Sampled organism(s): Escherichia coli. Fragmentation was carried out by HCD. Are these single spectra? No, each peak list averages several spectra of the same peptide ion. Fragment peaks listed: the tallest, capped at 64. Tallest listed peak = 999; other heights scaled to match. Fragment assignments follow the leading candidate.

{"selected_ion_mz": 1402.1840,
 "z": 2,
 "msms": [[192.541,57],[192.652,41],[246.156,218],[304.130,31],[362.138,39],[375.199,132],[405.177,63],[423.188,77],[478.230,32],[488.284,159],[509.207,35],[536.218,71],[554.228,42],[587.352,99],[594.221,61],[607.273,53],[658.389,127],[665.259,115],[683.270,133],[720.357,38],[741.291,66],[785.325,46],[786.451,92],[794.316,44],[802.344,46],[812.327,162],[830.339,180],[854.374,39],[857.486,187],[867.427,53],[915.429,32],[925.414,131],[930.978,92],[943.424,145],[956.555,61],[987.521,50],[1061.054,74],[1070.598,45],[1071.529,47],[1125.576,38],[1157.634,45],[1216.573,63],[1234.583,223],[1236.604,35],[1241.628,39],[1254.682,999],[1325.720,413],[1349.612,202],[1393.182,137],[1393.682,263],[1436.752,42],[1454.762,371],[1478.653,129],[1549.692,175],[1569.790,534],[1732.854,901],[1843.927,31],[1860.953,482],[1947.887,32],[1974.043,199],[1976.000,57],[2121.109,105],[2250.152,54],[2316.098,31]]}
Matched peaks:
y2: 246.156
y3: 375.199
y4: 488.284
y5: 587.352
y6: 658.389
y7: 786.451
y8: 857.486
y9: 956.555
y10: 1070.598
y11: 1157.634
y12: 1254.682
y13: 1325.720
y14: 1454.762
y15: 1569.790
y16: 1732.854
y17: 1860.953
y17++: 930.978
y18: 1974.043
y18++: 987.521
y19: 2121.109
y19++: 1061.054
y20: 2250.152
y20++: 1125.576
y22++: 1241.628
b4: 423.188
b5: 554.228
b6: 683.270
b7: 830.339
b8: 943.424
b9: 1071.529
b10: 1234.583
b11: 1349.612
b12: 1478.653
b13: 1549.692
b21: 2316.098
y14-H2O: 1436.752
y17-NH3: 1843.927
b3-H2O: 304.130
b4-H2O: 405.177
b5-H2O: 536.218
b6-H2O: 665.259
b7-H2O: 812.327
b8-H2O: 925.414
b10-H2O: 1216.573
a7: 802.344
a8: 915.429
prec-H2O++: 1393.182
prec-NH3++: 1393.682
int. TME: 362.138
int. TMEF: 509.207
Putative peptide: ASYTMEFLKYDEAPSNVAQAVIEAR
How sure: very high, 99%
PTMs: none
Molecular formula: C124H191N31O41S
Intensity explained: 93%
Protein: Elongation factor G (fusA, P0A6M8)
Species: Escherichia coli
Order not fixed by the main ion series: A1-Y3, A24-R25